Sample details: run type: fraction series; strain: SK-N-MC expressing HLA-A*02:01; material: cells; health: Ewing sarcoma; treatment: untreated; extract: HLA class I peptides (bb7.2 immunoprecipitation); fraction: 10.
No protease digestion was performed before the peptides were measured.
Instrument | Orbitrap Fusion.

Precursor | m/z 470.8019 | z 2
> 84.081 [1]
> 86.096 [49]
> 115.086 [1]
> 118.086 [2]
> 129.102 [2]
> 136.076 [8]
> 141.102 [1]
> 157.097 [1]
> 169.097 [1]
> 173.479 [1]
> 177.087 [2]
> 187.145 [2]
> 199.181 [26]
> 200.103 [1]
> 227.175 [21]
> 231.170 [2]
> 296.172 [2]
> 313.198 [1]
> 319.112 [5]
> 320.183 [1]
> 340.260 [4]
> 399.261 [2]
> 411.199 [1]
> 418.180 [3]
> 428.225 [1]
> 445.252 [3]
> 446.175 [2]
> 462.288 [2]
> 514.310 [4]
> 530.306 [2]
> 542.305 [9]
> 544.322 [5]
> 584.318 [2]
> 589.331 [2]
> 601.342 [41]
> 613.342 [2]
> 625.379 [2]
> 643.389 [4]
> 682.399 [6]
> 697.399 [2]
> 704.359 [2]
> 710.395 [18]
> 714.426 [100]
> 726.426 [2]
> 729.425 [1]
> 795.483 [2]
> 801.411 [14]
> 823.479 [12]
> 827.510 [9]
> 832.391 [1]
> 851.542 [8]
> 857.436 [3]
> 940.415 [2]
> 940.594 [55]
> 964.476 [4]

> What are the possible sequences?
LLLGVRAQA, 99%

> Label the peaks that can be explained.
86.096 imm. L/I
129.102 internal GV-CO
157.097 internal GV
199.181 a2
200.103 y2-H2O
227.175 b2
313.198 internal GVR
340.260 b3
428.225 y4-NH3
445.252 y4
462.288 parent-NH3++
544.322 y5
584.318 y6-NH3
601.342 y6
697.399 y7-NH3
714.426 y7
827.510 y8
851.542 b8
940.594 parent

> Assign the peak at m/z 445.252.
Peak m/z 445.252 -> y4: the last 4 residues (RAQA), charge 1+.

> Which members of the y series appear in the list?
y4, y5, y6, y7 and y8.

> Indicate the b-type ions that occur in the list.
b2, b3 and b8.